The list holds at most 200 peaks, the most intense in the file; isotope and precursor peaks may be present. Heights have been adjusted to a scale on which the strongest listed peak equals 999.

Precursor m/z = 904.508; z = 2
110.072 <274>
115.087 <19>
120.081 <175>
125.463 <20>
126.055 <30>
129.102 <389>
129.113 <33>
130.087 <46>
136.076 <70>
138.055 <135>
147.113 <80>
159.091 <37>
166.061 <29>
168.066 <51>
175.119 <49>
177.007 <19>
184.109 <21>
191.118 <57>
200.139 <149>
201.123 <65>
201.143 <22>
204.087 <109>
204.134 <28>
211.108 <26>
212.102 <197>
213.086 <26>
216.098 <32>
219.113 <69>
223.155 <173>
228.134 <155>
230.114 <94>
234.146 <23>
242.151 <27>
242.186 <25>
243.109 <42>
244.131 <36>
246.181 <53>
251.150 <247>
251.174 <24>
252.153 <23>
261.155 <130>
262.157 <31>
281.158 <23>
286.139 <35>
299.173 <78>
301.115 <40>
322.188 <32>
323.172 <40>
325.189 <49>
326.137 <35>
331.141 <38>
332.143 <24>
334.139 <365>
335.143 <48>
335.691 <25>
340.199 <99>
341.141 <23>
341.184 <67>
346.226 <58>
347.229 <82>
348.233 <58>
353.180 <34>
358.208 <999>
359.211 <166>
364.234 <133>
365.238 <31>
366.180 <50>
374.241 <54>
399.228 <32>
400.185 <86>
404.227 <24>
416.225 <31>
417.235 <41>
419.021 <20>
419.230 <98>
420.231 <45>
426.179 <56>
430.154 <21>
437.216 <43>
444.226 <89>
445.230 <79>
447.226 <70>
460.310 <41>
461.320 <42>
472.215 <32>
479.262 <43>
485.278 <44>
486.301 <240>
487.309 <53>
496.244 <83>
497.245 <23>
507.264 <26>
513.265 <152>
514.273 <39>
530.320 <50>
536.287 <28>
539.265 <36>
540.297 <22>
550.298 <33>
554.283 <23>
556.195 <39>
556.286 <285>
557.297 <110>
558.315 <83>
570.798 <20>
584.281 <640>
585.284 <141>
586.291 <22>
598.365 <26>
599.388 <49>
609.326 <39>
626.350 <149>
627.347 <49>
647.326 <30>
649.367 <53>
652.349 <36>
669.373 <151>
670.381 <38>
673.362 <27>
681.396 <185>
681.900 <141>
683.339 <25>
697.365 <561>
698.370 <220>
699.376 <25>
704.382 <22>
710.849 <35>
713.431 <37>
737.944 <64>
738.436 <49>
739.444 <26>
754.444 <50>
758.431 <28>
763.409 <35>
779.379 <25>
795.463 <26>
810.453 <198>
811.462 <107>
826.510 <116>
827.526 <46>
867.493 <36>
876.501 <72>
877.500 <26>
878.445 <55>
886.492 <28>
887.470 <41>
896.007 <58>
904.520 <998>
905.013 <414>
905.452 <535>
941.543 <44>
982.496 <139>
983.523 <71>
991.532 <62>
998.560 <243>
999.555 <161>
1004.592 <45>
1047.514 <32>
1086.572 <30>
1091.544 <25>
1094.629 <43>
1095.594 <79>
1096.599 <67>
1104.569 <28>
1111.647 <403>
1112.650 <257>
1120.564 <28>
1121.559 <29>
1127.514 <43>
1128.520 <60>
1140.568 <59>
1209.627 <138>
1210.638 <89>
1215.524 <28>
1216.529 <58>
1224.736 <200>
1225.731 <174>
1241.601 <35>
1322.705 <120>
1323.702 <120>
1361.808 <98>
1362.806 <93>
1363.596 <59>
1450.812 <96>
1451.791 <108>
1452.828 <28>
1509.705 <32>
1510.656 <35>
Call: FADIHIIGDINIKPNK (very high, 99%)
PTMs: none | Molecular formula: C83H134N22O23 | Calculated monoisotopic mass: 1806.9992 Da | Organism: Mus musculus | Observed mass: 1807.001 Da | Order not fixed by the main ion series: F1-A2
Labelled peaks: 110.07 = H immonium, 120.08 = F immonium, 129.10 = y1-18, 130.09 = y1-17, 147.11 = y1, 184.11 = int. PN-28, 191.12 = a2, 200.14 = int. IN-28, 201.14 = int. IN-28 13C, 212.10 = int. PN, 219.11 = b2, 223.16 = int. IH-28, 228.13 = int. IN, 242.19 = int. IK, 244.13 = y2-17, 251.15 = int. IH, 252.15 = int. IH 13C, 261.16 = y2, 262.16 = y2 13C, 286.14 = int. IGD, 334.14 = b3, 335.14 = b3 13C, 340.20 = y3-18, 341.18 = y3-17, 358.21 = y3, 359.21 = y3 13C, 364.23 = int. IHI, 365.24 = int. IHI 13C, 366.18 = int. DIH, 400.19 = int. GDIN, 419.23 = a4, 420.23 = a4 13C, 437.22 = int. ADIH, 447.23 = b4, 479.26 = int. DIHI, 486.30 = y4, 556.29 = a5, 584.28 = b5, 585.28 = b5 13C, 586.29 = b5 13C2, 599.39 = y5, 669.37 = a6, 670.38 = a6 13C, 681.40 = y12^2, 681.90 = y12^2 13C, 697.37 = b6, 698.37 = b6 13C, 699.38 = b6 13C2, 713.43 = y6, 737.94 = y13^2, 795.46 = y14^2, 810.45 = b7, 811.46 = b7 13C, 826.51 = y7, 896.01 = parent-17^2, 941.54 = y8, 982.50 = b9, 998.56 = y9, 999.56 = y9 13C, 1094.63 = y10-17, 1095.59 = b10, 1096.60 = b10 13C, 1111.65 = y10, 1112.65 = y10 13C, 1209.63 = b11, 1210.64 = b11 13C, 1224.74 = y11, 1225.73 = y11 13C, 1322.71 = b12, 1323.70 = b12 13C, 1361.81 = y12, 1362.81 = y12 13C, 1450.81 = b13

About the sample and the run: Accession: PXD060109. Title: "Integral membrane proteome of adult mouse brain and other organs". Origin (species): Mus musculus. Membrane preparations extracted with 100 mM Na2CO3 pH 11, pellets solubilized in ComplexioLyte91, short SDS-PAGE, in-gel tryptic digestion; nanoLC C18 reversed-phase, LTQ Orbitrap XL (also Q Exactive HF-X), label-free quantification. Experimental condition: genotype: wild type; material: kidney; extract: integral membrane fraction (carbonate-extracted); time: adult. The sample was digested using trypsin.